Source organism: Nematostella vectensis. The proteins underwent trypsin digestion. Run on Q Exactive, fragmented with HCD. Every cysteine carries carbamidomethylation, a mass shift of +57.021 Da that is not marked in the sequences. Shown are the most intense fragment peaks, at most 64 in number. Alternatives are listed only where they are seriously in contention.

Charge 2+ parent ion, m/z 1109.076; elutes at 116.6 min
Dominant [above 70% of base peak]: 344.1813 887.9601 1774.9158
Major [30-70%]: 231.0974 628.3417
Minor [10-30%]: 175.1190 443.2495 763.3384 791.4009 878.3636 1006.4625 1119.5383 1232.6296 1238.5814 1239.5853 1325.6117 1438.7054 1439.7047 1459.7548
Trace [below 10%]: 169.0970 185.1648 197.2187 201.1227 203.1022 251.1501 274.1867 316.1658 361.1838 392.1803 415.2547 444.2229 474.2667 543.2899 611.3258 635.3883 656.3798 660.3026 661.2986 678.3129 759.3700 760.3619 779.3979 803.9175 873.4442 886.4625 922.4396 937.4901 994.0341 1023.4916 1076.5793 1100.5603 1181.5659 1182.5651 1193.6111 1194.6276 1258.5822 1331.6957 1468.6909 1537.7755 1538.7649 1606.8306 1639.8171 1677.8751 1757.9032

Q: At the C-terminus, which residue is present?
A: Arginine, written R.

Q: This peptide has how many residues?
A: Residue count: 19.

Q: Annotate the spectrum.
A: 175.1190: y(1) +R | 274.1867: y(2) +V | 474.2667: y(4) +AE | 763.3384: y(6) +CE | 878.3636: y(7) +D | 1006.4625: y(8) +K | 1119.5383: y(9) +L | 1232.6296: y(10) +L | 1331.6957: y(11) +V | 1459.7548: y(12) +Q | 1606.8306: y(13) +F | 803.9175: y(13)++ | 1677.8751: y(14) +A | 1774.9158: y(15) +P | 887.9601: y(15)++ | 937.4901: y(16)++ +V | 994.0341: y(17)++ +L | 231.0974: b(2) +TE | 344.1813: b(3) +L | 443.2495: b(4) +V | 886.4625: b(8) | 1757.9032: y(15)-NH3 | 203.1022: a(2) | 415.2547: a(4) | 1100.5603: precursor-NH3++ | 169.0970: PA internal | 316.1658: PAF internal | 444.2229: PAFQ internal | 543.2899: PAFQV internal | 656.3798: PAFQVL internal

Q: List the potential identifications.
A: TELVPAFQVLLKDCEAEVR
Confidence: high

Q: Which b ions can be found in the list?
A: b2, b3, b4 and b8.

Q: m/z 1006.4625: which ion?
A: The peak at m/z 1006.4625 comes from y(8), that is, the last 8 residues (KDCEAEVR), charge 1+.

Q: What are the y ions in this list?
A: y1, y2, y4, y6, y7, y8, y9, y10, y11, y12, y13, y14, y15, y16 and y17.